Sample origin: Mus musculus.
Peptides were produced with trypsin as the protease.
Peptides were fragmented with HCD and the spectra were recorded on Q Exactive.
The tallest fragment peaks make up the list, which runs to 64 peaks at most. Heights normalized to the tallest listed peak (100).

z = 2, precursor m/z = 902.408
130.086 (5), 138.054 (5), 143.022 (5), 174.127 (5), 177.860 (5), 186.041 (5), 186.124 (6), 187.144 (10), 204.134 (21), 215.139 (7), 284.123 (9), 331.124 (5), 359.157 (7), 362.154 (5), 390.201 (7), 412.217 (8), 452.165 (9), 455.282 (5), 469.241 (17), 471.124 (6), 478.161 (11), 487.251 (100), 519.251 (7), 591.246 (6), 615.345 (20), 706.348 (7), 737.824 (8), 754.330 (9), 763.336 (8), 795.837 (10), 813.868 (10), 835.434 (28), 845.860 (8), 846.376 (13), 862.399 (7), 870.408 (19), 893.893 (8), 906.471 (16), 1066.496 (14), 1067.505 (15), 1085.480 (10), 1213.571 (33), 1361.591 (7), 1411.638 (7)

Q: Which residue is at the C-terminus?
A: The residue is lysine (K).

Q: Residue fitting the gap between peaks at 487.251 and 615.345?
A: Between the peaks lies a gap of 128.094, matching lysine (K), for which the residue mass is 128.095.

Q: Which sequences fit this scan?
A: ITDNM[+15.9949]FC[+57.0215]AGYKPGEGK (0.99)

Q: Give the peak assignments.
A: 204.134 [y2+], 390.201 [y4+], 487.251 [y5+], 615.345 [y6+], 835.434 [y8+], 906.471 [y9+], 1066.496 [y10+], 1213.571 [y11+], 737.824 [y13++], 845.860 [y15++], 215.139 [b2+], 591.246 [b5+], 130.086 [y1-NH3+], 186.124 [y2-H2O+], 469.241 [y5-H2O+], 813.868 [y15-CH4SO++], 187.144 [a2+], 870.408 [p-CH4SO++], 893.893 [p-NH3++], 284.123 [PGE internal], 331.124 [TDN internal], 412.217 [KPGE internal], 478.161 [TDNM[+15.9949] internal], 1067.505 [y10+ iso1]

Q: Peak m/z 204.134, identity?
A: m/z 204.134 is due to y2+, that is, the last 2 residues (GK), charge 1+.

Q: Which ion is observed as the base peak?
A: mz=487.251; ion=y5+; description=the last 5 residues (PGEGK), charge 1+

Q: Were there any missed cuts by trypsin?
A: Zero.

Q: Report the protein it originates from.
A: Prothrombin (F2, P00735, Bos taurus), residues 547 to 562.